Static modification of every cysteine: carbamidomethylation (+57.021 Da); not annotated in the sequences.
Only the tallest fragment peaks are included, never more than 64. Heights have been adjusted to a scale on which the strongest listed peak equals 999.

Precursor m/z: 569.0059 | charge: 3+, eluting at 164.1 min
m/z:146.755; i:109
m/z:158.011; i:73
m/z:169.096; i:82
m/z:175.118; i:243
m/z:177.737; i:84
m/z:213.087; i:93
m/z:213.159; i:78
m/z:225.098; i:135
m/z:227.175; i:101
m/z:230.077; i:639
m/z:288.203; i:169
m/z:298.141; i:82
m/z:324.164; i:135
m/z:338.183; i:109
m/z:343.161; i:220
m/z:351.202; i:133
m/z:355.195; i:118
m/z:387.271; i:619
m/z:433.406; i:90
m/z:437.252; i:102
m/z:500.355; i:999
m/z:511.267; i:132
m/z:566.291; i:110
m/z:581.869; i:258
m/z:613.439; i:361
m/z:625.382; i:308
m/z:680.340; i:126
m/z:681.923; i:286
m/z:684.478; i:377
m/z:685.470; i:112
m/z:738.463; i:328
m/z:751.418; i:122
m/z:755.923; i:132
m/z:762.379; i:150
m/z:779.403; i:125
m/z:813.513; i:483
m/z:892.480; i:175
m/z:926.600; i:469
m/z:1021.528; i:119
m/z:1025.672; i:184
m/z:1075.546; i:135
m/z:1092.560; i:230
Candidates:
1) DNLLSHVLEALIVIR (99%)
PTMs: none | Molecular formula: C77H133N21O22 | Theoretical neutral mass: 1703.9934 Da | Precursor error: +1.4 ppm | Matched intensity: 85% | Cleavages seen: 13 of 14 | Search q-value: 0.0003 | Order taken from the database: D1-N2
Peaks accounted for:
175.118  y1
213.159  int(VL)
225.098  int(SH)
227.175  int(LL)
230.077  b2
288.203  y2
324.164  int(SHV)
338.183  int(LSH)
343.161  b3
387.271  y3
437.252  int(LSHV)
500.355  y4
511.267  b9 2+
581.869  y10 2+
613.439  y5
625.382  y11 2+
680.340  b6
681.923  y12 2+
684.478  y6
738.463  y13 2+
762.379  b7-NH3
779.403  b7
813.513  y7
892.480  b8
926.600  y8
1021.528  b9
1025.672  y9
1075.546  b10-NH3
1092.560  b10

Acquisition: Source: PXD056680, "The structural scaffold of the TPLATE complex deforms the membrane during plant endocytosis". The biological material was derived from Arabidopsis thaliana. Protease: trypsin.